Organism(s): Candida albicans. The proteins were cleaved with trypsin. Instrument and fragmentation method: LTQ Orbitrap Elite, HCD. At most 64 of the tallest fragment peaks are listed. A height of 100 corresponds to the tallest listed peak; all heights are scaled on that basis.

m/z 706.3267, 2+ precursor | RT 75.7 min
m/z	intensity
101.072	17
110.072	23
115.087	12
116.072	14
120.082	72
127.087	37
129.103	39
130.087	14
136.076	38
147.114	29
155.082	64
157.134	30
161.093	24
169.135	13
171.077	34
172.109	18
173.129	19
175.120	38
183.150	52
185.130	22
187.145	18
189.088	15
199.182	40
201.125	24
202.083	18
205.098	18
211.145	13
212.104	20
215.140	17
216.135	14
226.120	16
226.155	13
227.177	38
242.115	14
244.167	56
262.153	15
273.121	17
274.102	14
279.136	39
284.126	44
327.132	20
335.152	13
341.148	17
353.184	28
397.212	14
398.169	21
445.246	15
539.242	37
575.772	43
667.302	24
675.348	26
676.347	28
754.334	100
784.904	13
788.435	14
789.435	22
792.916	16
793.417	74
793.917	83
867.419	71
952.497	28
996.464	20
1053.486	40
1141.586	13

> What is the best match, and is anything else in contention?
FGGPGELSQGFC[+57.0215]R - confident, 99%

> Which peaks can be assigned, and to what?
101.072 [imm Q]; 120.082 [imm F]; 175.120 [y1]; 205.098 [b2]; 212.104 [internal-GGP]; 273.121 [internal-SQG]; 284.126 [internal-PGE]; 335.152 [y2]; 341.148 [internal-GPGE]; 397.212 [internal-PGEL]; 539.242 [y4]; 575.772 [y10 2+]; 667.302 [y5]; 754.334 [y6]; 867.419 [y7]; 996.464 [y8]; 1053.486 [y9]

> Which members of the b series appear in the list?
b2.